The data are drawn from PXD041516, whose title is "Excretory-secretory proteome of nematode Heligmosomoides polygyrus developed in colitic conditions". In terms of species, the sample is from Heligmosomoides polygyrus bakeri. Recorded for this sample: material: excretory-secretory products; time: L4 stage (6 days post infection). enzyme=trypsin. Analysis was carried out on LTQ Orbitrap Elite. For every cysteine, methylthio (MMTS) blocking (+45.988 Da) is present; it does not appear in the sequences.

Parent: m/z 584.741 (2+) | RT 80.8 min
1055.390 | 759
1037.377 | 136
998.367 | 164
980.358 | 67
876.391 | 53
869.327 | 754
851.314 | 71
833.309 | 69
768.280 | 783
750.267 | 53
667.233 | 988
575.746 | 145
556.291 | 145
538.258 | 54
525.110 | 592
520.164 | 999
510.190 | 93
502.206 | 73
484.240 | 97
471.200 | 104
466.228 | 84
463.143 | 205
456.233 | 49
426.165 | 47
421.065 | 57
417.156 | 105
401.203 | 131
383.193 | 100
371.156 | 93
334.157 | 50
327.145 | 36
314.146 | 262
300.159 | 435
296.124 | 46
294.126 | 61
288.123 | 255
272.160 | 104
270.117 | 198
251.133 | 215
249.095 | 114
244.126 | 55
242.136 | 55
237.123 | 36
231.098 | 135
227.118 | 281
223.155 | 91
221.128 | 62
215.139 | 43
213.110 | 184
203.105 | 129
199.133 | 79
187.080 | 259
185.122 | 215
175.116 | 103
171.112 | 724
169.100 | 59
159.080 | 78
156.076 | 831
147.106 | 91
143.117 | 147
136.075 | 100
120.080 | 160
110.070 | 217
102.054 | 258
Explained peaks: 156.08 [y1+ +H]; 314.15 [y3+ +SA]; 463.14 [y4+ +C]; 520.16 [y5+ +G]; 667.23 [y6+ +F]; 768.28 [y7+ +T]; 869.33 [y8+ +T]; 998.37 [y9+ +E]; 1055.39 [y10+ +G]; 171.11 [b2+ +LG]; 300.16 [b3+ +E]; 401.20 [b4+ +T]; 750.27 [y7-H2O+]; 851.31 [y8-H2O+]; 426.17 [y8-H2O++]; 980.36 [y9-H2O+]; 1037.38 [y10-H2O+]; 383.19 [b4-H2O+]; 484.24 [b5-H2O+]; 143.12 [a2+]; 272.16 [a3+]; 203.11 [internal-TT]; 231.10 [internal-ET]; 102.05 [immonium E]; 110.07 [immonium H]; 120.08 [immonium F]
Candidates, best first:
1. LGETTFGCSAH 99%
PTMs: only the fixed ones
Elemental formula: C48H73N13O17S2
Calculated mass: 1167.4689 Da
Intensity explained: 66%
From protein: Novel secreted protein 4 (nsp-4, G3C8V6)
Protein positions: 116-126
Organism: Heligmosomoides polygyrus
Observed mass: 1167.467 Da